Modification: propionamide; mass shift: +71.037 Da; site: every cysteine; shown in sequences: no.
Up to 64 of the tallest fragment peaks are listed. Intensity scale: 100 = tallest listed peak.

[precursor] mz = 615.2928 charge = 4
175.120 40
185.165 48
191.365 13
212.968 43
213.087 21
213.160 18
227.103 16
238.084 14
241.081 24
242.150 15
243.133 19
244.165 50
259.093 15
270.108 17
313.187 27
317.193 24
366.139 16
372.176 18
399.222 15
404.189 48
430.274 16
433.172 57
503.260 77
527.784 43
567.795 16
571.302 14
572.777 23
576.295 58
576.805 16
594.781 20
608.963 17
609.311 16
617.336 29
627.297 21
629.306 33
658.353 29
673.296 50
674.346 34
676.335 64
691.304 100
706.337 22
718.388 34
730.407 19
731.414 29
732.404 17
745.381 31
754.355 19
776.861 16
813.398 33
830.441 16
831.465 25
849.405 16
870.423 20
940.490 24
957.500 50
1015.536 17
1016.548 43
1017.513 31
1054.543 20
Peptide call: IAQLEEELEEEQGNTELVNDR
Assignment confidence: 0.90
Next best: n/a
Chemical formula: C101H164N28O43; Calculated monoisotopic mass: 2457.1507 Da; Bonds covered: 7 of 20; Neutral mass: 2457.142 Da
Assignments: 175.120 [y_1], 404.189 [y_3], 503.260 [y_4], 745.381 [y_6], 1017.513 [y_9], 313.187 [b_3], 813.398 [b_7]

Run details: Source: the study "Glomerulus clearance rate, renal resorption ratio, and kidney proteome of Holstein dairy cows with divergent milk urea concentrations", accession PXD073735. The biological source of the sample is Bos taurus. Conditions of this sample: strain: German Holstein; material: kidney cortex and medulla; medium: total mixed ration, 15% crude protein. Proteins were cut into peptides with trypsin. Data were collected on Q Exactive HF.